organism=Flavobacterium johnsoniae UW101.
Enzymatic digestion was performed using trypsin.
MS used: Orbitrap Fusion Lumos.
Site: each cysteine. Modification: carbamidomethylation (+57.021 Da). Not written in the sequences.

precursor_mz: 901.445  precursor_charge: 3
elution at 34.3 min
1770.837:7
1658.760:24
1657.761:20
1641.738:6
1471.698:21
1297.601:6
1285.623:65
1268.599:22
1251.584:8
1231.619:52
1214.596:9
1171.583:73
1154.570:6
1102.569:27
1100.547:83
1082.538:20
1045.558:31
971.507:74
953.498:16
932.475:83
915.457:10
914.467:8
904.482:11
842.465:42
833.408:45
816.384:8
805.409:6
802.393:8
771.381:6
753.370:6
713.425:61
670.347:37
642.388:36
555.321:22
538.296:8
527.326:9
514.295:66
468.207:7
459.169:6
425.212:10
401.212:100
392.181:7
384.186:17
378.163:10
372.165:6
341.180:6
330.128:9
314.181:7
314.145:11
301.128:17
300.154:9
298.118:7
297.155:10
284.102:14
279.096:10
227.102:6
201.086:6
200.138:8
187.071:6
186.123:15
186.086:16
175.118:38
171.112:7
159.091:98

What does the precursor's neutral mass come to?
The value is 2701.313 Da, the product of (m/z − 1.00728) and 3.

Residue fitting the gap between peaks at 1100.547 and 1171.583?
The gap is 71.036, which matches alanine (A), residue mass 71.037.

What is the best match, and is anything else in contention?
KGQQIDYVLGEWNAEEEAKLPER, near certain

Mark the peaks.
{"y3": 401.212, "W immonium": 159.091, "y9": 1100.547, "b8": 932.475, "y8": 971.507, "y10": 1171.583, "y4": 514.295, "y11": 1285.623, "y6": 713.425, "b11": 1231.619, "b7": 833.408, "y7": 842.465, "y1": 175.118, "b6": 670.347, "y5": 642.388, "b9": 1045.558, "b10": 1102.569, "y14 isotope": 1658.760, "b5": 555.321, "y11-NH3": 1268.599, "y12": 1471.698, "y14": 1657.761, "y9-H2O": 1082.538, "y3-NH3": 384.186, "internal-WN": 301.128, "internal-GQ": 186.086, "y8-H2O": 953.498, "b2": 186.123, "internal-GQQ": 314.145, "a8": 904.482, "b8-NH3": 915.457, "b4-NH3": 425.212, "internal-DY": 279.096, "b3-NH3": 297.155, "internal-DYV": 378.163, "internal-AEE": 330.128, "internal-LGE": 300.154, "a5": 527.326, "b11-NH3": 1214.596, "internal-AK": 200.138, "b7-NH3": 816.384, "b5-NH3": 538.296, "b8-H2O": 914.467, "internal-LG": 171.112, "internal-IDY": 392.181, "y15": 1770.837, "b3": 314.181, "y10-NH3": 1154.570, "internal-WNA": 372.165, "internal-GE": 187.071, "internal-PE": 227.102, "internal-AE": 201.086, "internal-AEEE": 459.169, "a7": 805.409}

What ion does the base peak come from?
m/z 401.212 is identified as y3, representing the last 3 residues (PER), charge 1+.

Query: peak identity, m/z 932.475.
m/z 932.475 is labelled b8, which refers to the first 8 residues (KGQQIDYV), charge 1+.

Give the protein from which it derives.
Peptidyl-tRNA hydrolase (pth, A5FKV5), residues 177 to 199.